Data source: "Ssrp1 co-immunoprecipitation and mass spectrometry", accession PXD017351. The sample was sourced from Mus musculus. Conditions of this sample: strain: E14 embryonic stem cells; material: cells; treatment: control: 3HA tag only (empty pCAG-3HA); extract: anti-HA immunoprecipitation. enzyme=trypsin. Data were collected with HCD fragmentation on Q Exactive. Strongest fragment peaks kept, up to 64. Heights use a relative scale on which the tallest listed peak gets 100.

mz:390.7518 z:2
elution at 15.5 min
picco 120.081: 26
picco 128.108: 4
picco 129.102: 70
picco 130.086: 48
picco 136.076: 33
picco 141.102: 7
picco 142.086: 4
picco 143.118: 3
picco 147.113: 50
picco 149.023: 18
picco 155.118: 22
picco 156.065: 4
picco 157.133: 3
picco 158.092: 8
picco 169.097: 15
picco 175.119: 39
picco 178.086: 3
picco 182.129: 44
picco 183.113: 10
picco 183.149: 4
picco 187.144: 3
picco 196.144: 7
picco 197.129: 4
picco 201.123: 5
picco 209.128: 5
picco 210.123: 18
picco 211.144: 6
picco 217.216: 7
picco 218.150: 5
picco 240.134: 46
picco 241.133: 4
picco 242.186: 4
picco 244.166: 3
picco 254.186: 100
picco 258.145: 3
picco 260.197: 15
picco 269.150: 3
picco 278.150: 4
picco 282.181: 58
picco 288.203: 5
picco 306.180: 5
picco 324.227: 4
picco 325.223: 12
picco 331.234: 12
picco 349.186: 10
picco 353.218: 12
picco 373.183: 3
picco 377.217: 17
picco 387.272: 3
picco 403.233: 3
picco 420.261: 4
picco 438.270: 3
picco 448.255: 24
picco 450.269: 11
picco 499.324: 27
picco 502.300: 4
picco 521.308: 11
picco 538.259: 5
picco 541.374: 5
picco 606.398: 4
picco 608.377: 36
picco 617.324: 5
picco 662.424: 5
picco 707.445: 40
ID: [Gln->pyro-Glu]-QKPLLAK (high)
Mods: cyclisation to pyroglutamate on the N-terminus | Theoretical neutral mass: 779.4905 Da | Precursor error: -1.9 ppm | Explained intensity: 32% | Backbone bonds with an ion: 4 of 6 | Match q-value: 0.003 | Order not fixed by the main ion series: Q1-K2, P3-L4
Interpreted peaks: 147.11 -> y1 | 218.15 -> y2 | 331.23 -> y3 | 541.37 -> y5 | 240.13 -> b2 | 450.27 -> b4 | 282.18 -> b5^2 | 129.10 -> y1-18 | 130.09 -> y1-17 | 201.12 -> y2-17 | 324.23 -> int PLL